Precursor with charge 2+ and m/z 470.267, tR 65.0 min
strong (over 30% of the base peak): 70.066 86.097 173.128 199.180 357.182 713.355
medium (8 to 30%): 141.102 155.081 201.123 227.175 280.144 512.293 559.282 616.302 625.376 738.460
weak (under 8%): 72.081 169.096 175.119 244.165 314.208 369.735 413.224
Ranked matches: {"LLPGPTGER": "firm"}
Modifications: none | Cleavages seen: 4 of 8 | Protein match: Bifunctional protein PutA (putA, Q88D80) | Protein positions: 1171-1179 | Taxon: Pseudomonas putida | Measured neutral mass: 938.519 Da
Labelled peaks: y7++ (357.182); imm(P) (70.066); imm(L/I) (86.097); y7+ (713.355); a2+ (199.180); y6+ (616.302); y5++ (280.144); int PG (155.081); b2+ (227.175); y5+ (559.282); y1+ (175.119)

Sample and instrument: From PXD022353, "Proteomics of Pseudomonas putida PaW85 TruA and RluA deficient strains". The sample was prepared from Pseudomonas putida KT2440. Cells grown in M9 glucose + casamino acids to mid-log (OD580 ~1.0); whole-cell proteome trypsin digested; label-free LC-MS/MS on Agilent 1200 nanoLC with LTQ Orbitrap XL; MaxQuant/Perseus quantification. Sample conditions: strain: PaW85 (KT2440 isogenic); material: whole cells; genotype: truA deletion; medium: M9 glucose + casamino acids; time: mid-log phase. Protein cleavage by trypsin. Spectra were acquired on LTQ Orbitrap XL.